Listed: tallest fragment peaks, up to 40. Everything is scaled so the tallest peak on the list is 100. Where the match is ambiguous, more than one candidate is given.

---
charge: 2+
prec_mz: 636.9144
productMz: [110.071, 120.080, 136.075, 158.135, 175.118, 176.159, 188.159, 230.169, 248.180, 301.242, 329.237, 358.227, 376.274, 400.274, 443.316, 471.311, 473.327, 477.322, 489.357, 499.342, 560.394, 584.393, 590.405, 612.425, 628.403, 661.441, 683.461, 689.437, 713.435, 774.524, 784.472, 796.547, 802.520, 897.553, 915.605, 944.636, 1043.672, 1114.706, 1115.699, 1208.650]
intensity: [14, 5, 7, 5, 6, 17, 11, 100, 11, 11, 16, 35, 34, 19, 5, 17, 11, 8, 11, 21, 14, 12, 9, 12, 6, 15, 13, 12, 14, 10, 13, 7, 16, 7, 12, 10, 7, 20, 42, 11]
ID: (+229.16)-QILEALK(+229.16)
Confidence: very high, 99%
Modified residues: a TMT 6/10/11-plex tag on the N-terminus and a TMT 6/10/11-plex tag on K7
Chemical formula: C53[13C]8H107N11[15N]2O15
Theoretical neutral mass: 1271.8219 Da
Mass error: -6.0 ppm
Backbone bonds with an ion: 6 of 6
Protein match: PX domain-containing protein kinase-like protein (NEMVEDRAFT_v1g228135, A7RJF7)
Protein's organism: Nematostella vectensis
Precursor neutral mass: 1271.814 Da
Residues whose order the peaks leave open: none
Labelled peaks: 376.274 = y1+; 489.357 = y2+; 560.394 = y3+; 689.437 = y4+; 802.520 = y5+; 915.605 = y6+; 358.227 = b1+; 471.311 = b2+; 584.393 = b3+; 713.435 = b4+; 784.472 = b5+; 897.553 = b6+; 443.316 = a2+; 628.403 = parent-NH3++; 230.169 = tag ion

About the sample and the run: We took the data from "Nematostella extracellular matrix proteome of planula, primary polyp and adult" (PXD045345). The sample originates from Nematostella vectensis. Sample conditions: material: decellularized mesoglea (extracellular matrix). The peptides result from digestion with trypsin. MS/MS acquired on Q Exactive.